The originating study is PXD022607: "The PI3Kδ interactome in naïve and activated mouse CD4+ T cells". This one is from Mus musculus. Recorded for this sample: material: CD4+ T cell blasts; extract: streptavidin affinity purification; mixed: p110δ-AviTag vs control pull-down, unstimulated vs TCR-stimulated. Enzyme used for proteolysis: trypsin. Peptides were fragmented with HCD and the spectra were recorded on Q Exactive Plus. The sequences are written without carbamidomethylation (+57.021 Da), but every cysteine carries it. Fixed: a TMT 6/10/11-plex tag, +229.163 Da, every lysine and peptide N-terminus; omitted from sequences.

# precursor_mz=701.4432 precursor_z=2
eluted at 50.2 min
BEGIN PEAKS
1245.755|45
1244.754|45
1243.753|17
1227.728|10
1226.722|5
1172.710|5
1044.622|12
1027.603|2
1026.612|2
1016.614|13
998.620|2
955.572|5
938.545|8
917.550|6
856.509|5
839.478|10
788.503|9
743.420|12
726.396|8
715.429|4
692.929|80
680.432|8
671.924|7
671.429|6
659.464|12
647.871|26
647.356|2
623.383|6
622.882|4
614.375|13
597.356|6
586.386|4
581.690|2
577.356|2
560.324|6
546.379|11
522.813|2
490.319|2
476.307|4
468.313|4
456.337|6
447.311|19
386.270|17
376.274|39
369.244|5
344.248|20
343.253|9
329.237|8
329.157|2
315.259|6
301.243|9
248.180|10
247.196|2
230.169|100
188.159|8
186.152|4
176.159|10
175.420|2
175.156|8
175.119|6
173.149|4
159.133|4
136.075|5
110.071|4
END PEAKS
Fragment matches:
376.27 → y1
447.31 → y2
546.38 → y3
659.46 → y4
788.50 → y5
917.55 → y6
1016.61 → y7
386.27 → b1
614.38 → b3
743.42 → b4
856.51 → b5
955.57 → b6
1026.61 → b7
468.31 → b2-17
597.36 → b3-17
726.40 → b4-17
839.48 → b5-17
938.55 → b6-17
586.39 → a3
715.43 → a4
998.62 → a7
692.93 → prec-17(2+)
230.17 → intact tag
Best hit: RVEELVAK, 0.99
Precursor mass error: -2.7 ppm | Matched intensity: 52% | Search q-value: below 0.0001 | Species: Mus musculus | Measured neutral mass: 1400.872 Da | Stretches of unproven order: none